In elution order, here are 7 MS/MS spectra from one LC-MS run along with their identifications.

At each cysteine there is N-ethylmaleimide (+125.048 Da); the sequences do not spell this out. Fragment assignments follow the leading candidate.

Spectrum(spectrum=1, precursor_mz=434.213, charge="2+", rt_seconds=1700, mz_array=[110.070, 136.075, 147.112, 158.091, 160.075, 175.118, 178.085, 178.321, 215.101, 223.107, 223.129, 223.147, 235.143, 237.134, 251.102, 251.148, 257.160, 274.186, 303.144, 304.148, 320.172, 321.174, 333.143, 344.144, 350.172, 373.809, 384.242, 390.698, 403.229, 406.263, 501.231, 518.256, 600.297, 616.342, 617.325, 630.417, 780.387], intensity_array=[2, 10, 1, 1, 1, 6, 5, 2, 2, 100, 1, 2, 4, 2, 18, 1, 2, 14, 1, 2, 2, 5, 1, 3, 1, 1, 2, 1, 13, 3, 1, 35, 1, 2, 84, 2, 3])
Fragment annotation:
136.075: imm Y
158.091: y1-NH3
175.118: y1
215.101: int(VD)
223.107: a2
251.102: b2
257.160: y2-NH3
274.186: y2
344.144: int(VDE)
350.172: b3
390.698: y6²⁺
403.229: y3
501.231: y4-NH3
518.256: y4
600.297: y5-NH3
617.325: y5
780.387: y6
Best candidate: SYVDEVR
ID confidence: firm
Mods: none; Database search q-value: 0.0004

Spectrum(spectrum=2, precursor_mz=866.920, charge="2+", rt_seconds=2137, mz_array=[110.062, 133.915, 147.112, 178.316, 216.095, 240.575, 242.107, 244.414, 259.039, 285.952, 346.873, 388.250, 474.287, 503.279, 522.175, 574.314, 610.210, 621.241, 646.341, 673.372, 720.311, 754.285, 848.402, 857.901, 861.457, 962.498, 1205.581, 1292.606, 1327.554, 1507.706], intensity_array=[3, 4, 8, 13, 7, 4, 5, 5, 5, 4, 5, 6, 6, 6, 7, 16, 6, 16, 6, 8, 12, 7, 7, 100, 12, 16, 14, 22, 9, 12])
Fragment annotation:
147.112: y1
216.095: int(SQ)
388.250: y3
503.279: y4
574.314: y5
673.372: y6
754.285: b7-NH3
857.901: parent-H2O²⁺
861.457: y8
962.498: y9
1205.581: y11
1292.606: y12
1327.554: b13-H2O
1507.706: y14
Best candidate: QPSQSNETSTVADQLK
ID confidence: firm
Mods: none; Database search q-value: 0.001; Protein: RNA helicase (FGENESH: predicted gene_6.329, A0A0K3CK05); Position in protein: 401-416; Species: Rhodotorula toruloides

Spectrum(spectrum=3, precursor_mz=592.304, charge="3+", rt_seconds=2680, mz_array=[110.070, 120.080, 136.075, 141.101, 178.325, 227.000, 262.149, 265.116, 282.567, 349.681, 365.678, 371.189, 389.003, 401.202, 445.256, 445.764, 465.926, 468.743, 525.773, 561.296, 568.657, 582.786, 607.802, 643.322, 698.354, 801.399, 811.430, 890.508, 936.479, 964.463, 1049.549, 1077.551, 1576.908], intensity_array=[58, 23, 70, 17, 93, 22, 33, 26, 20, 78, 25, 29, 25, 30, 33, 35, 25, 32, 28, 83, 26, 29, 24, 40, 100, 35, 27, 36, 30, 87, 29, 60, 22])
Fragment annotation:
110.070: imm H
136.075: imm Y
262.149: y2
349.681: y6²⁺
401.202: b7²⁺
561.296: y5
607.802: b10²⁺
643.322: b11²⁺
698.354: y6
801.399: b7
811.430: y7
964.463: b8
1049.549: a9
1077.551: b9
Best candidate: [-17.0265]-QRHPDLAYIHAVESR
ID confidence: good
Mods: cyclisation to pyroglutamate on the N-terminus; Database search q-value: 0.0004

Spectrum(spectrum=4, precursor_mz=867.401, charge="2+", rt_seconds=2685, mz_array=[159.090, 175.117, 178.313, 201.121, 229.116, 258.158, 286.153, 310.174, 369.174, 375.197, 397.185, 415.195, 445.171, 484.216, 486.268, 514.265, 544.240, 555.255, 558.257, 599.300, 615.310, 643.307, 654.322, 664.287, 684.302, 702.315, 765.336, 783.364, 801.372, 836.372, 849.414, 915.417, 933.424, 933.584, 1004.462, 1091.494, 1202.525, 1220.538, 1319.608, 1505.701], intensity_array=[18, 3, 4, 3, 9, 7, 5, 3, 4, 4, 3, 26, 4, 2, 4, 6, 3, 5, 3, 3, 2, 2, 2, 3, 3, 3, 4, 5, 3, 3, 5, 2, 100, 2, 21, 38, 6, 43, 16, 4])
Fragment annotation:
159.090: imm W
175.117: y1
201.121: a2
229.116: b2
286.153: y2-H2O
375.197: y3
397.185: b3-H2O
415.195: b3
486.268: a4
514.265: b4
544.240: int(EWVE)
615.310: a5
643.307: b5
664.287: y6
765.336: y7
783.364: b7-H2O
801.372: b7
836.372: y8
915.417: y9-H2O
933.424: y9
1004.462: y10
1091.494: y11
1202.525: y12-H2O
1220.538: y12
1319.608: y13
Best candidate: VEWVESAPATSSDAER
ID confidence: firm
Mods: none; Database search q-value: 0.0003

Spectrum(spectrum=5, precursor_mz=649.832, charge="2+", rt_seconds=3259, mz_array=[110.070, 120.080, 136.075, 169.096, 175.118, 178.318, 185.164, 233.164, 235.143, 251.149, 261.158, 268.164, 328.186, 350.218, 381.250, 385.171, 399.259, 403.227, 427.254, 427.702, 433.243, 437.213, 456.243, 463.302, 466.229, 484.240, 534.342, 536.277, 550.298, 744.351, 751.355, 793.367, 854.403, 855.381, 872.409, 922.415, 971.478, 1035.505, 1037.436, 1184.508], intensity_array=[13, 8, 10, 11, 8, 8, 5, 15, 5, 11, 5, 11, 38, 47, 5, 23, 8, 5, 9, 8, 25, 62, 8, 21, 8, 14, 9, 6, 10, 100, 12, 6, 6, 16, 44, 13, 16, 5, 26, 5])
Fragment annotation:
175.118: y1
328.186: b3
399.259: a4
403.227: y3
427.254: b4
427.702: y7-H2O²⁺
456.243: int(DLVQ)
744.351: y6
854.403: y7-H2O
855.381: y7-NH3
872.409: y7
971.478: y8
Best candidate: VDLVQPEDLDR
ID confidence: firm
Mods: none; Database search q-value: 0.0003

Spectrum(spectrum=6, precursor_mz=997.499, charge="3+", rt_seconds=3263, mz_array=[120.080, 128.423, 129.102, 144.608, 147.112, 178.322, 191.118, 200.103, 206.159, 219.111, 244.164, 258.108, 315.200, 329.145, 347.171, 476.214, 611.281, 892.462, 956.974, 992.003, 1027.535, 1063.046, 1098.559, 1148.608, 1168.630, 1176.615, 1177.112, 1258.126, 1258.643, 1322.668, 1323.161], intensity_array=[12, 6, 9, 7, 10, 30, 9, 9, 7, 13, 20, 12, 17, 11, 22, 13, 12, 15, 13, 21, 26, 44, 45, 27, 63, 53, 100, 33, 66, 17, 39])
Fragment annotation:
120.080: imm F
129.102: y1-H2O
147.112: y1
191.118: a2
200.103: int(AQ)
219.111: b2
244.164: y2
258.108: int(QE)
315.200: y3
329.145: int(AQE)
347.171: b3
476.214: b4
992.003: y21²⁺
1027.535: y22²⁺
1063.046: y23²⁺
1098.559: y24²⁺
1168.630: y13
1176.615: y26²⁺
1177.112: y26²⁺ 13C
1258.126: y27²⁺
1322.668: y28²⁺
1323.161: y28²⁺ 13C
Best candidate: FAQEYGVAAAAEASNDVKPTATGGAAQVAPK
ID confidence: good
Mods: none; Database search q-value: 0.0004

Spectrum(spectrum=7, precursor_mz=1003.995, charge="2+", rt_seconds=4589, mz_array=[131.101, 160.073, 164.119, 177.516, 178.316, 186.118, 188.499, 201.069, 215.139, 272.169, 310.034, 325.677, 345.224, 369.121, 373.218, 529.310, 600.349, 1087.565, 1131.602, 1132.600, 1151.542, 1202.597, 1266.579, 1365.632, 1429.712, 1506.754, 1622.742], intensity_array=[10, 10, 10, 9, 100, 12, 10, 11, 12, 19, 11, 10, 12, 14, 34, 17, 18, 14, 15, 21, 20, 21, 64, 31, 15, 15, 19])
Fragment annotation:
215.139: int(LT)
272.169: y2
373.218: y3
529.310: y5
600.349: y6
1151.542: y10
1266.579: y11
1365.632: y12
1622.742: y14
Best candidate: GLTLEQVDQM[+15.9949]FEAGVTPR
ID confidence: good
Mods: oxidation on M10; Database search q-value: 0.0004

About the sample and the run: Organisms in this study: Yarrowia lipolytica and Rhodotorula toruloides. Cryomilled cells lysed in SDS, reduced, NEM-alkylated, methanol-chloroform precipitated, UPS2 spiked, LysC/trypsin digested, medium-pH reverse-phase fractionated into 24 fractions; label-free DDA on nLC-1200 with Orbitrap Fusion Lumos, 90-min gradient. Peptides were generated by digestion with trypsin. For these spectra the fragmentation method was HCD.